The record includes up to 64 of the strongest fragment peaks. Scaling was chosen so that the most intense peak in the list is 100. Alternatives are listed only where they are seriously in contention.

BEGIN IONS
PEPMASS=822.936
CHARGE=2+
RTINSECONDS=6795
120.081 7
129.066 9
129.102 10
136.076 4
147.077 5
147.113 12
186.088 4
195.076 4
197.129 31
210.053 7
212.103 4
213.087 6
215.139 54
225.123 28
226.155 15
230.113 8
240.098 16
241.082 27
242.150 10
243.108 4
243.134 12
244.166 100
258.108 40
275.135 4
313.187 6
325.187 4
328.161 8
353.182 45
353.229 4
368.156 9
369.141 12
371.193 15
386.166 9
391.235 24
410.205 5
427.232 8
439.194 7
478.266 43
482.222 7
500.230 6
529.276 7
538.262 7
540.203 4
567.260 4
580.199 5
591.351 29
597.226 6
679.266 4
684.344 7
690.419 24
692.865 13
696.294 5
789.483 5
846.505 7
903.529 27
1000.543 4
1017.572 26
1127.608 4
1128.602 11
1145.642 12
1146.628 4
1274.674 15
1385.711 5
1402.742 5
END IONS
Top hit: EIQEQNGGVVISFPK [0.99]
PTMs: none
Elemental formula: C73H117N19O24
Theoretical neutral mass: 1643.8519 Da
Matched intensity: 77%
Cleavages seen: 13 of 14
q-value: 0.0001
From protein: K Homology domain-containing protein (vgln-1, Q17832)
Organism: Caenorhabditis elegans
Residues whose order the peaks leave open: E1-I2
Ions assigned: y1 (147.11) | y2 (244.17) | y3 (391.24) | y4 (478.27) | y5 (591.35) | y6 (690.42) | y7 (789.48) | y8 (846.51) | y9 (903.53) | y10 (1017.57) | y11 (1145.64) | y12 (1274.67) | y13 (1402.74) | b2 (243.13) | b3 (371.19) | b4 (500.23) | y1-H2O (129.10) | y2-H2O (226.16) | y10-NH3 (1000.54) | y11-NH3 (1128.60) | y13-NH3 (1385.71) | y13-H2O++ (692.87) | b2-H2O (225.12) | b3-H2O (353.18) | b4-H2O (482.22) | a2 (215.14) | int QE-CO (230.11) | int QE-H2O (240.10) | int IQ (242.15) | int QN (243.11) | int QE (258.11) | int GGVV (313.19) | int NGGV (328.16) | int QEQ-H2O (368.16) | int QEQ (386.17) | imm. F (120.08)

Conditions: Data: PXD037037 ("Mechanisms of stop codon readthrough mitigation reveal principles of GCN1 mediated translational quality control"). The study's record names Caenorhabditis elegans and Homo sapiens. The enzyme used for digestion was trypsin. Fragmentation by HCD; spectra measured on Q Exactive HF.